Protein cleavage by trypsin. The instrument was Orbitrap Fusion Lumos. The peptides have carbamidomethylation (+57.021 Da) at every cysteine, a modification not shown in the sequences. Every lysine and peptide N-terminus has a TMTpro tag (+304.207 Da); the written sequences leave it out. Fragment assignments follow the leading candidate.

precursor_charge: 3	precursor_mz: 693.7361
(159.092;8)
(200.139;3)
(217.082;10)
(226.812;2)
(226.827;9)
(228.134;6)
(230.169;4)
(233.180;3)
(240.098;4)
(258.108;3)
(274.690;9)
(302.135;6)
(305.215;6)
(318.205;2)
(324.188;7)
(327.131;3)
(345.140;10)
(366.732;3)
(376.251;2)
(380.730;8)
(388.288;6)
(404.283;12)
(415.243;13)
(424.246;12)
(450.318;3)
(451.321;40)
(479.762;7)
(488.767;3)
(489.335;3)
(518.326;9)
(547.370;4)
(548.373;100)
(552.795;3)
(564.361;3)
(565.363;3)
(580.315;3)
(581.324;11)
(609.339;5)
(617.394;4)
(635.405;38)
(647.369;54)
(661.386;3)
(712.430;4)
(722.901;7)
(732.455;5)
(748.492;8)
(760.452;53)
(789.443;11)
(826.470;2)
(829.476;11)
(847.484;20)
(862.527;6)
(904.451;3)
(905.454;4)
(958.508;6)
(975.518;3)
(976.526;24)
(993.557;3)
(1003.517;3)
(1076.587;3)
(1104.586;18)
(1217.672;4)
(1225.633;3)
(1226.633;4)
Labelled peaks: 451.32: y1; 548.37: y2; 274.69: y2^2+; 635.41: y3; 318.21: y3^2+; 748.49: y4; 862.53: y5; 404.28: b1; 518.33: b2; 647.37: b3; 760.45: b4; 847.48: b5; 976.53: b6; 1104.59: b7; 1217.67: b8; 617.39: y3-H2O; 829.48: b5-H2O; 958.51: b6-H2O; 732.46: a4; 1076.59: a7; 200.14: int. LN-CO; 217.08: int. SE; 228.13: int. LN; 240.10: int. EQ-H2O; 258.11: int. EQ; 327.13: int. SEQ-H2O; 345.14: int. SEQ; 305.22: whole tag
Proposed sequence: VNEISEQLNLSPK
Reliability: 0.99
Elemental formula: C79[13C]14H157N19[15N]4O29 | Calculated monoisotopic mass: 2078.1869 Da | Precursor mass error: -0.2 ppm | Explained intensity: 72% | Measured neutral mass: 2078.186 Da | Order taken from the database: none
Another precursor seems to contribute: AIGDQWVVTSGLQAGDR/3 at m/z 693.04, with 489.34: b2; 661.39: b4; 789.44: b5; 904.45: y9; 975.52: b6; 1003.52: y10